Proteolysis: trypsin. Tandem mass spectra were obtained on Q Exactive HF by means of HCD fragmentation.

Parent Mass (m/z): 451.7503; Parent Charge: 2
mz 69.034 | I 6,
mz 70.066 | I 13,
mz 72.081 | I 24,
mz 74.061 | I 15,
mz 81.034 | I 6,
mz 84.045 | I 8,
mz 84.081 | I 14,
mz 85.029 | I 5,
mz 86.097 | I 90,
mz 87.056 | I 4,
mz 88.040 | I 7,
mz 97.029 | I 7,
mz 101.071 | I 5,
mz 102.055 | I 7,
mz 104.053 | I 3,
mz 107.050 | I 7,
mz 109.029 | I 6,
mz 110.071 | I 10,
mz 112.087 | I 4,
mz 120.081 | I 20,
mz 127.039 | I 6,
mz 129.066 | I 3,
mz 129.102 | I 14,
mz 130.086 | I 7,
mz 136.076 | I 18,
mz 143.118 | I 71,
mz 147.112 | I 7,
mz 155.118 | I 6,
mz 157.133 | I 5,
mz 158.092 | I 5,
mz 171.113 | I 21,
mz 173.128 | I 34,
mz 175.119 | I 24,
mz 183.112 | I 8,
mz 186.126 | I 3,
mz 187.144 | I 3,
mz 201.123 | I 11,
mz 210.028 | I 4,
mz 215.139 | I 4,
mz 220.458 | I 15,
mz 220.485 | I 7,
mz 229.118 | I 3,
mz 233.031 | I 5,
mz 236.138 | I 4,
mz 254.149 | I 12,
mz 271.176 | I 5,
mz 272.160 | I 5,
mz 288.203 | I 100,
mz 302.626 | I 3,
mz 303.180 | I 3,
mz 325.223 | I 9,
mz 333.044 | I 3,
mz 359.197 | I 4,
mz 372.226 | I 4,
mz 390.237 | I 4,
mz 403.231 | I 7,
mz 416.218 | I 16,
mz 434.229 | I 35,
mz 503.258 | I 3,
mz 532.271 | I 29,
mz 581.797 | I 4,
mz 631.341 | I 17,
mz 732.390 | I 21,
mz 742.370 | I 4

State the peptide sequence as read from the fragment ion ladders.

From precursor m/z 451.7503 and charge 2+, the neutral mass comes to 901.486 Da.

y ions read from the C-terminal end; the starting point is water plus a proton (19.018):
y1 175.119: +156.101 = R
y2 288.203: +113.084 = L/I
y3 403.231: +115.028 = D
y4 532.271: +129.040 = E
y5 631.341: +99.070 = V
y6 732.390: +101.049 = T
Subtracting the last y ion from MH+: 170.10 = possibly A + V, or G + L/I

With a proton (1.007) as the starting point, the b ladder from the N-terminus reads:
b2 171.113: +170.106 = possibly A + V, or G + L/I
b3 272.160: +101.047 = T

Result: {170.106}TVEDLR, incomplete where a mass is shown. Any L could be I.

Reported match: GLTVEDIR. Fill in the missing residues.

The gap of 170.106 is GL, calculated 170.106.
Whole peptide: calculated 901.487 Da, measured 901.486.

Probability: 99%
Fragment matches:
72.08  imm V
74.06  imm T
84.05  imm E-H2O
86.10  imm L/I
88.04  imm D
102.06  imm E
112.09  imm R-NH3
143.12  a2
158.09  y1-NH3
171.11  b2
173.13  internal TV-CO
175.12  y1
183.11  internal TV-H2O
187.14  internal LT-CO
201.12  internal TV
215.14  internal LT
229.12  internal VE
254.15  b3-H2O
271.18  y2-NH3
272.16  b3
288.20  y2
403.23  y3
532.27  y4
631.34  y5
732.39  y6